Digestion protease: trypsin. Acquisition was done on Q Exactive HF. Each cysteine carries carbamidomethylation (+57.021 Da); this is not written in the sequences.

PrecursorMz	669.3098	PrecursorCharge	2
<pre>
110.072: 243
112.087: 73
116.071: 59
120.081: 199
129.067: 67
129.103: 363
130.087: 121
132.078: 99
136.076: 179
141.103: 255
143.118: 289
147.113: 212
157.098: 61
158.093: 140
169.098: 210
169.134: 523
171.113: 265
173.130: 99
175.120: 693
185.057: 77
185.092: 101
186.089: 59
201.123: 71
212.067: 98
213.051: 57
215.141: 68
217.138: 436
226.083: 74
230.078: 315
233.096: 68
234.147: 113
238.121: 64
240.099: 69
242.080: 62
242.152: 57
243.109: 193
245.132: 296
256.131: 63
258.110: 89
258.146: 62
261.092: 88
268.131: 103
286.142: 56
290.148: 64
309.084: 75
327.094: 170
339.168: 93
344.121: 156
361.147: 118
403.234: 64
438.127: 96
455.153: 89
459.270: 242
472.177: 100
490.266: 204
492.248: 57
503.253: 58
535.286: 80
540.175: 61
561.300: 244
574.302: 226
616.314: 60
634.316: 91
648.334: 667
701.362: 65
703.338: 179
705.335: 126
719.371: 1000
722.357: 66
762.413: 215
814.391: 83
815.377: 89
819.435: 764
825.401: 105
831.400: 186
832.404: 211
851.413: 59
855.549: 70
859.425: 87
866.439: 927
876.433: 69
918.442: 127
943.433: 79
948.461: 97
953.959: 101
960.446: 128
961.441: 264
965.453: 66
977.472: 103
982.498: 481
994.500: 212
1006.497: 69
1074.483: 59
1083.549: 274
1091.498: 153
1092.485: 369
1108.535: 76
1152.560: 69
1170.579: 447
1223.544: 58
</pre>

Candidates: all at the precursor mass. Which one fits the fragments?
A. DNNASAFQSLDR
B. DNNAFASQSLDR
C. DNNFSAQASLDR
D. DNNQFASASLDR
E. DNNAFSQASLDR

Option: D; peptide: DNNQFASASLDR.

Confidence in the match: almost certain, 99%
Assigned peaks: imm R-NH3 (112.087), imm F (120.081), y_1-NH3 (158.093), y_1 (175.120), b_2-H2O (212.067), b_2-NH3 (213.051), b_2 (230.078), y_2 (290.148), b_3-NH3 (327.094), b_3 (344.121), y_3 (403.234), b_4-NH3 (455.153), b_4 (472.177), y_4 (490.266), y_5 (561.300), y_6 (648.334), y_7-H2O (701.362), y_7 (719.371), y_8 (866.439), y_9-NH3 (977.472), y_9 (994.500), y_10 (1108.535)